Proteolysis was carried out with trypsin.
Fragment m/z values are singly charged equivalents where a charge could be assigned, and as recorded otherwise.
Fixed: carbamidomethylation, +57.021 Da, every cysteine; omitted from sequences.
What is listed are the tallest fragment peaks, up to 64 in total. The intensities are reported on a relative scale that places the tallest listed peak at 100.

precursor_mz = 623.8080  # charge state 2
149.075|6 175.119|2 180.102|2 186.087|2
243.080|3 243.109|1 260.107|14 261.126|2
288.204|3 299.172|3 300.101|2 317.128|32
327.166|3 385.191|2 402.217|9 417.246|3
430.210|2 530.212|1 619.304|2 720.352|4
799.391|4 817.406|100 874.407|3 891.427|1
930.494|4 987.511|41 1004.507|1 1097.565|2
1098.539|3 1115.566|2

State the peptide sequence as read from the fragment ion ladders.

The uncharged mass of the precursor at m/z 623.8080 (2+) is 1245.601 Da.

The y ions, taken from the C-terminus, build up from water plus a proton (19.018):
y1 175.119: +156.101 = R
y2 288.204: +113.085 = L/I
y3 417.246: +129.042 = E
y5 619.304: +202.058 = possibly A + M, or D + S (order not shown)
y6 720.352: +101.048 = T
y7 817.406: +97.054 = P
y8 930.494: +113.088 = L/I
y9 987.511: +57.017 = G
y10 1115.566: +128.055 = Q
From: last y ion; to: whole peptide (MH+); difference: 131.04 = M

b series from the N-terminal end, starting value H+ (1.007):
b2 260.107: +259.100 = possibly C(+57.02) + V, or M + Q (order not shown)
b3 317.128: +57.021 = G
b4 430.210: +113.082 = L/I

Result: MQGLPT[202.058]ELR, incomplete where a mass is shown. L = Leu or Ile.

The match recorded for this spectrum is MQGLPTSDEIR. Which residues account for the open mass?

Gap 202.058 -> SD (202.059)
Its calculated mass is 1245.602 Da, and the precursor gives 1245.601.

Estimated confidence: secure
Identified fragments: y1 = 175.12, QG internal = 186.09, b2-NH3 = 243.08, b2 = 260.11, y2 = 288.20, QGL internal = 299.17, b3-NH3 = 300.10, b3 = 317.13, a4 = 402.22, y3 = 417.25, b4 = 430.21, PTSDE internal = 530.21, y5 = 619.30, y6 = 720.35, y7-H2O = 799.39, y7 = 817.41, y8 = 930.49, y9 = 987.51, y10-H2O = 1097.57, y10-NH3 = 1098.54, y10 = 1115.57